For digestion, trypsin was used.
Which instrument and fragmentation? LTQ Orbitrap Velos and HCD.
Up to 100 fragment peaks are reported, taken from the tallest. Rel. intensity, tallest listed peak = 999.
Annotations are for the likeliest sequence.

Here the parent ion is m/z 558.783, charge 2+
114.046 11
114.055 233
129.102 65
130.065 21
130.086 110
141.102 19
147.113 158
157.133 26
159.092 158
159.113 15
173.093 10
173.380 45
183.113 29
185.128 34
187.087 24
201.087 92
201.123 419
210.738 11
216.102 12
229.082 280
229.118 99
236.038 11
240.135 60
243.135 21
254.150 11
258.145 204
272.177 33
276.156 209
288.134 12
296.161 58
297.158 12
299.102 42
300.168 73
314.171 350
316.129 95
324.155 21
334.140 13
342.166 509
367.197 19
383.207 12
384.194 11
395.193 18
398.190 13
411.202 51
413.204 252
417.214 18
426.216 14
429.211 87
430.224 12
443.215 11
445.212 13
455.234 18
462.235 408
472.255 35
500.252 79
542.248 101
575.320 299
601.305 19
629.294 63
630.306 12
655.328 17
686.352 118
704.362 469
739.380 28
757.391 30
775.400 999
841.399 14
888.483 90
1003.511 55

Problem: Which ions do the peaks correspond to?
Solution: 147.113 -> y1+ +K, 276.156 -> y2+ +E, 462.235 -> y3+ +W, 575.320 -> y4+ +L, 704.362 -> y5+ +E, 775.400 -> y6+ +A, 888.483 -> y7+ +L, 1003.511 -> y8+ +D, 114.055 -> b1+ +[Acetyl]-A, 229.082 -> b2+ +D, 342.166 -> b3+ +L, 413.204 -> b4+ +A, 542.248 -> b5+ +E, 655.328 -> b6+ +L, 129.102 -> y1-H2O+, 130.086 -> y1-NH3+, 258.145 -> y2-H2O+, 445.212 -> y3-NH3+, 686.352 -> y5-H2O+, 757.391 -> y6-H2O+, 324.155 -> b3-H2O+, 395.193 -> b4-H2O+, 201.087 -> a2+, 314.171 -> a3+, 157.133 -> int. LA-CO, 185.128 -> int. LA, 201.123 -> int. DL-CO, 229.118 -> int. DL, 243.135 -> int. EL, 272.177 -> int. LW-CO, 288.134 -> int. WE-CO, 300.168 -> int. LW, 316.129 -> int. WE, 411.202 -> int. ELW-H2O, 429.211 -> int. ELW, 500.252 -> int. AELW, 159.092 -> imm(W)

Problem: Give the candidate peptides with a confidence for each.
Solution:
* [Acetyl]-ADLAELWEK (99%)